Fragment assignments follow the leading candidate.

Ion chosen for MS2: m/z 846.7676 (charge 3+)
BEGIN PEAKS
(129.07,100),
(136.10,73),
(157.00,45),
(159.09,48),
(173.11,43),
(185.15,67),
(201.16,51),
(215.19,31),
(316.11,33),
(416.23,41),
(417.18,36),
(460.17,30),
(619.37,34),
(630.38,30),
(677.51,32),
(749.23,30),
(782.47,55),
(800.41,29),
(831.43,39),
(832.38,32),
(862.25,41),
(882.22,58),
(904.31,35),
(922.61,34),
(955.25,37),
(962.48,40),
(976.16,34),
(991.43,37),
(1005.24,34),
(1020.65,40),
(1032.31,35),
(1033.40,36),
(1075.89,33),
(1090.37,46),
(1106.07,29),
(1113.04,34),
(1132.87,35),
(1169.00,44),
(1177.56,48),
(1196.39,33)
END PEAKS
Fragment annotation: 159.09 [y2++]; 416.23 [y3]; 749.23 [y6]; 991.43 [y8]; 1177.56 [y10]; 460.17 [y12+++]; 831.43 [y15++]; 882.22 [y16++]; 955.25 [y17++]; 1113.04 [y20++]; 185.15 [b2]; 1033.40 [b10]; 1196.39 [b22++]; 129.07 [y1-H2O]; 157.00 [a2]
Suggested sequence: LAEGEEFTVGQSISVELFADVK(+42.01)K (prob. 80%); else none of these (prob. 20%)

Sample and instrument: Proteolysis was carried out with trypsin. Mass spectrometer: Orbitrap Fusion. Fragmentation method: HCD. MS2 resolution: low (0.5 m/z tolerance).